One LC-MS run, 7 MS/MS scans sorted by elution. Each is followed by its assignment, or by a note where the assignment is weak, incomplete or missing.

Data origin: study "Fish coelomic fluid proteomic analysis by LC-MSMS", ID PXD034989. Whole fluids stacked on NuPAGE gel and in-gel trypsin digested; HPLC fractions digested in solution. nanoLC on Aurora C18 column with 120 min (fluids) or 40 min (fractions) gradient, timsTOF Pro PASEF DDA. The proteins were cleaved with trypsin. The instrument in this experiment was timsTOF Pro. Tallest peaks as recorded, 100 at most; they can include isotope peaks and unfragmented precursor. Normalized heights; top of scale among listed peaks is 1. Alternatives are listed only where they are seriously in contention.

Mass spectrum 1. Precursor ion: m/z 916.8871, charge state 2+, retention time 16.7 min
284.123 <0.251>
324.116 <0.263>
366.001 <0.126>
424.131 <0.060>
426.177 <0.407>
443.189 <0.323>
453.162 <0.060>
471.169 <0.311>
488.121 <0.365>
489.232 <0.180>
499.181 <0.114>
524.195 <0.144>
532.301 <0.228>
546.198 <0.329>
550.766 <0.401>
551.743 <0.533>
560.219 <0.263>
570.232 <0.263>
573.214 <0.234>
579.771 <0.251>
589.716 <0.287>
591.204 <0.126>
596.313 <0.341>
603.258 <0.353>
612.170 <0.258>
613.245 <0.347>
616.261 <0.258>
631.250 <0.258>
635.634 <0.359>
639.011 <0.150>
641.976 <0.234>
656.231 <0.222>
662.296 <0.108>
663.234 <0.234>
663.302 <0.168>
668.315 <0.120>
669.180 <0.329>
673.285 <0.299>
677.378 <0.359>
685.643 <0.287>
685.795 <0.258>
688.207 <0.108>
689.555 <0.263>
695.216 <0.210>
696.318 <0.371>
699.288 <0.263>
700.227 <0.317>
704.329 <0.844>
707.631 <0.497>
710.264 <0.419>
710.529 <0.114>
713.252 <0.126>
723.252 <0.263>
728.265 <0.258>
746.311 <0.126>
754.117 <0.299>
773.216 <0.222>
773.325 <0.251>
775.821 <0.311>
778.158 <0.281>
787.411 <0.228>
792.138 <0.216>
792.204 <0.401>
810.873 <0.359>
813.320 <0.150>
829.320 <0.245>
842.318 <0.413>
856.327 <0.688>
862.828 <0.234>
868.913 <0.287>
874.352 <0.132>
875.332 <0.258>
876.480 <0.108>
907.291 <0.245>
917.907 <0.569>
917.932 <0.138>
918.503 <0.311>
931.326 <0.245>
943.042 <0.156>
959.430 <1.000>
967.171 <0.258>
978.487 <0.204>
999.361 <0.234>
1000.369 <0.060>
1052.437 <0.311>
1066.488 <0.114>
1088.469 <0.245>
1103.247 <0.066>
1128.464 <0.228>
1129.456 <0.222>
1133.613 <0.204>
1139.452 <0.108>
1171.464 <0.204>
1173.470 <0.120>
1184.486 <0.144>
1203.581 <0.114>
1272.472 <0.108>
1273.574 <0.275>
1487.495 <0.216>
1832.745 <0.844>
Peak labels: 662.296 y6, 959.430 y9, 1088.469 y10, 1273.574 y12, 560.219 b5, 631.250 b6, 874.352 b8, 1171.464 b11, 773.325 y7-H2O, 1184.486 y11-H2O, 471.169 b4-H2O, 613.245 b6-H2O, 728.265 b7-NH3, 856.327 b8-H2O, 603.258 a6
Best hit: EETEAANEPAEGEEEAK - strong
Modified residues: none | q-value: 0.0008 | Residues whose order the peaks leave open: E1-A5, P9-E11, G12-K17

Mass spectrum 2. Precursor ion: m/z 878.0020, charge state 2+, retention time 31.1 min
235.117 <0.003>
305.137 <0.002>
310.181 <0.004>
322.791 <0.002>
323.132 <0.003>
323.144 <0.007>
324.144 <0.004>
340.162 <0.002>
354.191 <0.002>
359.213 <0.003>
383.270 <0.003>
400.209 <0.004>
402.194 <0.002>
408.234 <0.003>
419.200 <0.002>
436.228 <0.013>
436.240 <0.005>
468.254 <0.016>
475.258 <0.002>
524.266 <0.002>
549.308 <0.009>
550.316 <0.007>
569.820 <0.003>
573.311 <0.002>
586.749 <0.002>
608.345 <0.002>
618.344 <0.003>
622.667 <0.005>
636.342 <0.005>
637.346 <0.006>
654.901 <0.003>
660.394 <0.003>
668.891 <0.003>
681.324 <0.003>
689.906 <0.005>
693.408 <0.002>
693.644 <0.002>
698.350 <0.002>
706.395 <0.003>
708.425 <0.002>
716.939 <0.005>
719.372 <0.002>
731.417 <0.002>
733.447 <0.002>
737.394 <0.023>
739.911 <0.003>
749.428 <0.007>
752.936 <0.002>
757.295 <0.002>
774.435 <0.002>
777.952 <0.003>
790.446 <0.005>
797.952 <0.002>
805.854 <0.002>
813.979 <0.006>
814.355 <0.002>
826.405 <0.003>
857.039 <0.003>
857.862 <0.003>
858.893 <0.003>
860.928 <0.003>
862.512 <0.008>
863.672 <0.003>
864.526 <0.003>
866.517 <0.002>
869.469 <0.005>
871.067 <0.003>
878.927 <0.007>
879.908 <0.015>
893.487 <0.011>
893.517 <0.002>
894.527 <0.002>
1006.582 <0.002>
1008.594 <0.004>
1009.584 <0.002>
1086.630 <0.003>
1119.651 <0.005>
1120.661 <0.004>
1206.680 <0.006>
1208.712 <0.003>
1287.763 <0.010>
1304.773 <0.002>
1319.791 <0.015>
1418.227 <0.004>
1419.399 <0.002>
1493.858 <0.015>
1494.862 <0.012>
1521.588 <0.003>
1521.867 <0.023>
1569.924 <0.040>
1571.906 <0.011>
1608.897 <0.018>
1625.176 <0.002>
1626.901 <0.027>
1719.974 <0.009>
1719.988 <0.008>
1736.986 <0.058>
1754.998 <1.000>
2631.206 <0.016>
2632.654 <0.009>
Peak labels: 468.254 y4, 737.394 y7, 893.487 y8, 1006.582 y9, 1119.651 y10, 1206.680 y11, 1319.791 y12, 660.394 y12²⁺, 716.939 y13²⁺, 1569.924 y14, 323.144 b3, 436.228 b4, 549.308 b5, 636.342 b6, 749.428 b7, 862.512 b8, 1287.763 b12, 1521.867 b14, 1608.897 b15, 719.372 y7-H2O, 708.425 y13-NH3²⁺, 305.137 b3-H2O, 419.200 b4-NH3, 618.344 b6-H2O, 731.417 b7-H2O, 752.936 b14-NH3²⁺, 408.234 a4, 1754.998 prec, 1120.661 y10 iso1
Best hit: GQHILSLIRPTAPHSK - strong
Modified residues: none | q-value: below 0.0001 | Residues whose order the peaks leave open: G1-Q2, P10-A12, P13-H14

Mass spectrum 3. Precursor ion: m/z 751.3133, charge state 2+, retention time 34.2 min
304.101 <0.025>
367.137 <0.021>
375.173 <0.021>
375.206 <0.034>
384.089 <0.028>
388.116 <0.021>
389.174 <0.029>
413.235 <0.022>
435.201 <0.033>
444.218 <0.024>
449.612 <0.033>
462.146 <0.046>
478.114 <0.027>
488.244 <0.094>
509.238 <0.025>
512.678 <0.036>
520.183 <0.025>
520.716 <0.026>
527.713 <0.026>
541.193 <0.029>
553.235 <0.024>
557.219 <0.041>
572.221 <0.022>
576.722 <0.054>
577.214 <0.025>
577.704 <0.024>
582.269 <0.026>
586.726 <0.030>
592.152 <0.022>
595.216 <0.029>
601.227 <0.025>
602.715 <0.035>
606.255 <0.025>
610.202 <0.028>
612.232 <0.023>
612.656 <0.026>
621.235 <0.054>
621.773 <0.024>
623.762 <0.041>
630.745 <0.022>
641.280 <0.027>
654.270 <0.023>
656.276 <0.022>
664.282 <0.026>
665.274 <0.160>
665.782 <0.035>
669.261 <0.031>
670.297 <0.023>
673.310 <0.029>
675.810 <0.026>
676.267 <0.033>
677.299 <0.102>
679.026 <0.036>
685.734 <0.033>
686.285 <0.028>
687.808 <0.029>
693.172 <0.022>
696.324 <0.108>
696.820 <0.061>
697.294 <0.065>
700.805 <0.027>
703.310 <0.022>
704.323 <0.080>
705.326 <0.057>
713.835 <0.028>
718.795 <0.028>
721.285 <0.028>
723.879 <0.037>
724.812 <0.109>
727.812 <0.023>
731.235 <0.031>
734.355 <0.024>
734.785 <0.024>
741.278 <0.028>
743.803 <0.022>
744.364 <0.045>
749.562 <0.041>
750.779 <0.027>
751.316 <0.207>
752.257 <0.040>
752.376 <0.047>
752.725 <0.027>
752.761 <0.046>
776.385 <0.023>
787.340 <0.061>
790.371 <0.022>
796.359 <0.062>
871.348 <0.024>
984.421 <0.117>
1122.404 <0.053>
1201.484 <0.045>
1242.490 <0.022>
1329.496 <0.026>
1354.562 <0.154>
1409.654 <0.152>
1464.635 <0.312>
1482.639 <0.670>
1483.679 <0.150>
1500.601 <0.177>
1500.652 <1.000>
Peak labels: 435.201 y3, 582.269 y4, 697.294 y5, 796.359 y6, 984.421 y8, 1201.484 y10, 665.274 y11²⁺, 700.805 y12²⁺, 656.276 y11-H2O²⁺, 557.219 b6-H2O, 751.316 prec²⁺, 665.782 y11²⁺ iso1
Best hit: TAQGC(+57.02)GMVDFC(+57.02)QK - strong
Modified residues: carbamidomethylation on C5 and carbamidomethylation on C11 | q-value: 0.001 | Residues whose order the peaks leave open: G4-C5, G6-M7, C11-K13

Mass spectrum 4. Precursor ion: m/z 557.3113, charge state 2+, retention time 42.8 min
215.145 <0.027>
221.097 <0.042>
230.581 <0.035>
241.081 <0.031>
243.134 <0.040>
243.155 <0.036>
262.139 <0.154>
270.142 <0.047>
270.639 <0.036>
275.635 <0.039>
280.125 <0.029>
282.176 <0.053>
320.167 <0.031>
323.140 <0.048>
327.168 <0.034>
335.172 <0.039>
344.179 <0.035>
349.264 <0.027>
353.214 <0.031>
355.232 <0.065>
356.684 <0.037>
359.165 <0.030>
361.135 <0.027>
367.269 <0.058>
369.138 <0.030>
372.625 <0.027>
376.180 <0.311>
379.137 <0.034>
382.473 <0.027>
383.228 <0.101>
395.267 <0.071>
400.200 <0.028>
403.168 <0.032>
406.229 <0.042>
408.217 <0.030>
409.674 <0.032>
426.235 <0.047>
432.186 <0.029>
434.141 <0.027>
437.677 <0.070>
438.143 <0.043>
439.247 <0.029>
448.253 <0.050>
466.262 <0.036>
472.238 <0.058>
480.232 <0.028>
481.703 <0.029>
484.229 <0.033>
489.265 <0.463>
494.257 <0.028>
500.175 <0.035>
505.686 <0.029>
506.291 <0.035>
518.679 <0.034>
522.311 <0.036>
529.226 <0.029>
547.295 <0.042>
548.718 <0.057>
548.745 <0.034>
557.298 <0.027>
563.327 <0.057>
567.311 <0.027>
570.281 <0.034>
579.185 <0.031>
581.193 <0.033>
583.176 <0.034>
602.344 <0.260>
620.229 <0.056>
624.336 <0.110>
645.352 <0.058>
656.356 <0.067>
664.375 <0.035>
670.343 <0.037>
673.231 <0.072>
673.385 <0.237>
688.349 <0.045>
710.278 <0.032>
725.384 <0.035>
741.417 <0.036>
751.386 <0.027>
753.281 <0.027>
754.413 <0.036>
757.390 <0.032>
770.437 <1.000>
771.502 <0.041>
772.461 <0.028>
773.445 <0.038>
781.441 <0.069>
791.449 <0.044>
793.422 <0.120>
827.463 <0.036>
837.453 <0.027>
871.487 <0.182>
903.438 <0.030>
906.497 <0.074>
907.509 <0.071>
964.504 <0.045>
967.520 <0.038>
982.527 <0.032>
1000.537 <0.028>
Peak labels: 262.139 y2, 376.180 y3, 489.265 y4, 602.344 y5, 673.385 y6, 770.437 y7, 871.487 y8, 1000.537 y9, 243.134 b2, 344.179 b3, 967.520 b9, 472.238 y4-NH3, 656.356 y6-NH3, 982.527 y9-H2O, 494.257 b5-H2O, 270.142 TPA internal, 383.228 TPAL internal, 395.267 PALI internal, 624.336 PALIND internal
Best hit: LETPALINDK - very strong
Modified residues: none | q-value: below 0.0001 | Residues whose order the peaks leave open: none

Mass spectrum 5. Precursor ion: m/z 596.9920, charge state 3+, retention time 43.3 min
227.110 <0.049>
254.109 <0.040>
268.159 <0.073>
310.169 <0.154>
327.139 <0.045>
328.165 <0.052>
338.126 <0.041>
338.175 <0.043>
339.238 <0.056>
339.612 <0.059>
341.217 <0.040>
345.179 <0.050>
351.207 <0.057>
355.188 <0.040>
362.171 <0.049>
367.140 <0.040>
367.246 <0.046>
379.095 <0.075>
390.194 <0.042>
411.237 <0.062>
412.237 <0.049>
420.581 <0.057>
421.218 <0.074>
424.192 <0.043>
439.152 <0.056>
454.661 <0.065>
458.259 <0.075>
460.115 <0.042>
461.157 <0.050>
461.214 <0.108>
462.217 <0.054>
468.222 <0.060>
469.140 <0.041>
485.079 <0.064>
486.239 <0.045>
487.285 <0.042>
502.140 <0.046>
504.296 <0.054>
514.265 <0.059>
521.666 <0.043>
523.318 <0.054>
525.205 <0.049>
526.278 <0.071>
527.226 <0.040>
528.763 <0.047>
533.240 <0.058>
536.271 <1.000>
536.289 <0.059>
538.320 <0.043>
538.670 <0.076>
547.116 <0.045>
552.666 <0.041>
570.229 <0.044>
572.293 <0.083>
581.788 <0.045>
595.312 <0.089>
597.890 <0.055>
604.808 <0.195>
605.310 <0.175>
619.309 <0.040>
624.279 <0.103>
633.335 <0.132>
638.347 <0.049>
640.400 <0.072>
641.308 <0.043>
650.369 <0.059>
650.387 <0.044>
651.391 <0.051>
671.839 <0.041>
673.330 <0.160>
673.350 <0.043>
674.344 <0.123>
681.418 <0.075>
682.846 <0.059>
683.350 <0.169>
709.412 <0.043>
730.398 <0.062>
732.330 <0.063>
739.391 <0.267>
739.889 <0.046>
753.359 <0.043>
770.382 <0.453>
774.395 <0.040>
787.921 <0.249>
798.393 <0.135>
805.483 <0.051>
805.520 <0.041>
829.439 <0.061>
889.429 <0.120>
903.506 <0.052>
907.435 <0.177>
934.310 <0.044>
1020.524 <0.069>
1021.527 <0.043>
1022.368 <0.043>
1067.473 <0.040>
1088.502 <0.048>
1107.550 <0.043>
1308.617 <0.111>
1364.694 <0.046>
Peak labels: 536.271 y4, 673.330 y5, 770.382 y6, 907.435 y7, 1020.524 y8, 1107.550 y9, 604.808 y10²⁺, 1364.694 y12, 682.846 y12²⁺, 739.391 y13²⁺, 787.921 y14²⁺, 328.165 y5-H2O²⁺, 753.359 y6-NH3, 889.429 y7-H2O, 674.344 y12-NH3²⁺, 829.439 y15-H2O²⁺, 345.179 GVTS internal, 461.214 PHPE internal, 527.226 HPEY internal, 624.279 PHPEY internal, 462.217 PHPE internal iso1, 605.310 y10²⁺ iso1, 739.889 y13²⁺ iso1, 1021.527 y8 iso1
Best hit: LTPLGVTSLHPHPEYK - very strong
Modified residues: none | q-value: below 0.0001 | Residues whose order the peaks leave open: L1-T2, G5-V6, P13-K16

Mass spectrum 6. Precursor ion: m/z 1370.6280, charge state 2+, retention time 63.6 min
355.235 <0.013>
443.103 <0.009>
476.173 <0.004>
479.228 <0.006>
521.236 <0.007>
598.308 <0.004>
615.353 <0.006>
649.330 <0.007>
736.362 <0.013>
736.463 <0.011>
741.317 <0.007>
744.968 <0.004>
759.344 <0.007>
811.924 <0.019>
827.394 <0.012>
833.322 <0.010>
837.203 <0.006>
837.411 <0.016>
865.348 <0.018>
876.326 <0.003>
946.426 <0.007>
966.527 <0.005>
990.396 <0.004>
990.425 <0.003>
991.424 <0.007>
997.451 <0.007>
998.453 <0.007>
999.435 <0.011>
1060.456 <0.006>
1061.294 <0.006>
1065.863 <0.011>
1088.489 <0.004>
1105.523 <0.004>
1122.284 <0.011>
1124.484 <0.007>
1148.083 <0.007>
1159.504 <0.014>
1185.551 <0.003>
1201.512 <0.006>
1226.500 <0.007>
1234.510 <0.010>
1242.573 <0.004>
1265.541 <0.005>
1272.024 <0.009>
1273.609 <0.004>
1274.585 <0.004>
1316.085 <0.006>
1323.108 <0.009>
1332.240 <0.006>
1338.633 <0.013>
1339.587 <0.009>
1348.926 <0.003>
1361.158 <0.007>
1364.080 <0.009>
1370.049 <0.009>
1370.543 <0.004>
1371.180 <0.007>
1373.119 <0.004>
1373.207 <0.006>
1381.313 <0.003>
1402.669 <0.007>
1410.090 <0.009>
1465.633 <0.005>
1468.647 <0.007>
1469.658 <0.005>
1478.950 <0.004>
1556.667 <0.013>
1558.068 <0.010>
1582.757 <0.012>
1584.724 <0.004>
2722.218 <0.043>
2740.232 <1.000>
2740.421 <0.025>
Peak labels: 479.228 y4, 649.330 y6, 736.362 y7, 837.411 y8, 997.451 y9, 1339.587 y12, 1468.647 y13, 598.308 b5, 1060.456 b9, 1159.504 b10, 741.317 b6-NH3, 1338.633 prec-CH4SO²⁺, 2740.232 prec, 998.453 y9 iso1, 1469.658 y13 iso1
Best hit: IVQEQC(+57.02)C(+57.02)AAVLEDNIC(+57.02)TSGINM(+15.99)AK - weak

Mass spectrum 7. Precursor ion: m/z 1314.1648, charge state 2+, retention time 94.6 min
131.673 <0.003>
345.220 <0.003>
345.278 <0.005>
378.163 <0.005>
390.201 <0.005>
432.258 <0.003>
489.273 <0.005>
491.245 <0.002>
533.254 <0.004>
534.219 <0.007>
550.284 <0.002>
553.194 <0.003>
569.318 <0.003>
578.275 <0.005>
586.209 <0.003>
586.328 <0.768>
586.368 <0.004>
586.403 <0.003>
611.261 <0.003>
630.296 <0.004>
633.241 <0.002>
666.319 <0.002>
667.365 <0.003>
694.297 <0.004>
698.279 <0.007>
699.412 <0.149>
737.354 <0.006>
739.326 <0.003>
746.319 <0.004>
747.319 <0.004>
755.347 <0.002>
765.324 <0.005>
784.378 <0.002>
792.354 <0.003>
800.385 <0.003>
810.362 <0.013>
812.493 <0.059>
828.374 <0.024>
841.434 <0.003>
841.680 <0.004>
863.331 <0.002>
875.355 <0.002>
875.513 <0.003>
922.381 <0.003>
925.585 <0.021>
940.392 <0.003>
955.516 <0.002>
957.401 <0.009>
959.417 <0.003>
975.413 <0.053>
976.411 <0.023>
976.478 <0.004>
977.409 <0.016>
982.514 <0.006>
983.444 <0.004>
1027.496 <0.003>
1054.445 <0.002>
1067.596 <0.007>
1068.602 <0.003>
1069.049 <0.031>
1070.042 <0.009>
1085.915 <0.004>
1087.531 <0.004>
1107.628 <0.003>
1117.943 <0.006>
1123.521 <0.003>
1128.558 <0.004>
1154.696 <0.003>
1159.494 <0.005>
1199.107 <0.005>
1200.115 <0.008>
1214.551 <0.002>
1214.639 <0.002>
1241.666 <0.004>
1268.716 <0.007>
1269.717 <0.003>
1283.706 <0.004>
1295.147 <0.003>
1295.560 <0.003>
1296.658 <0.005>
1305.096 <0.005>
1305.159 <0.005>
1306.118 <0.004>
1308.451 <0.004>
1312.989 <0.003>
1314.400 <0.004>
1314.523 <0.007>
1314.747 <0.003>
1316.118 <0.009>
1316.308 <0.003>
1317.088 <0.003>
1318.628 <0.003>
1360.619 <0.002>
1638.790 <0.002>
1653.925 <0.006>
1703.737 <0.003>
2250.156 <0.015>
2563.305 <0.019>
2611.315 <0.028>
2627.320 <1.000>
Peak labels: 345.220 y3, 432.258 y4, 489.273 y5, 586.328 y6, 699.412 y7, 812.493 y8, 925.585 y9, 1268.716 y12, 1069.049 y20²⁺, 2250.156 y21, 1199.107 y22²⁺, 378.163 b3, 491.245 b4, 578.275 b5, 828.374 b7, 975.413 b8, 1159.494 b10, 810.362 b7-H2O, 957.401 b8-H2O, 1054.445 b9-H2O, 550.284 a5, 800.385 a7, 1305.159 prec-H2O²⁺, 2627.320 prec, 390.201 EFL internal, 976.411 b8 iso1, 977.409 b8 iso2, 1269.717 y12 iso1
Best hit: TEFLSSYM(+15.99)PSTVDDIILIPGSLGR - strong
Modified residues: oxidation on M8 | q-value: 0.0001 | Residues whose order the peaks leave open: T1-E2, S6-Y7, P9-S10, T11-V12, D13-I15, L22-R24